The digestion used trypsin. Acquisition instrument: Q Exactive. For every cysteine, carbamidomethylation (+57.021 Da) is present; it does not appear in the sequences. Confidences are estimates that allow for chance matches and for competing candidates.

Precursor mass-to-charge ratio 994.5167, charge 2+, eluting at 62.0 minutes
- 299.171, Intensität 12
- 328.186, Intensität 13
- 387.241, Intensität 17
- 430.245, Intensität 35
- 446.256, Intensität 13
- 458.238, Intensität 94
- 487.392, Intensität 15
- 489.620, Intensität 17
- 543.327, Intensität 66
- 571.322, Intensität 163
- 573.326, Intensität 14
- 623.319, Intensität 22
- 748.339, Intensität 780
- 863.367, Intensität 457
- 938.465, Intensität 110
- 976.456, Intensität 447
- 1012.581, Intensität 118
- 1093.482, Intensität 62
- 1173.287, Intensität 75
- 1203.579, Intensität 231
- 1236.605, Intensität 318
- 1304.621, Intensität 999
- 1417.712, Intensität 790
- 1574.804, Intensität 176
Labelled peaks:
- internal-PGFGV, 458.238
- a6, 543.327
- b6, 571.322
- y7, 748.339
- y8, 863.367
- y9, 976.456
- b10, 1012.581
- y11, 1203.579
- y12, 1304.621
- y13, 1417.712
Hits:
- LPGFGVITNIIN[+0.9840]GGLECGR (90%)
Modifications: deamidation on N12 | Chemical formula: C87H142N24O27S | Calculated mass: 1987.0197 Da | Error: -0.4 ppm | Observed mass: 1987.019 Da | Residues the ladder does not order: L1-V6, N9-I10, G13-R19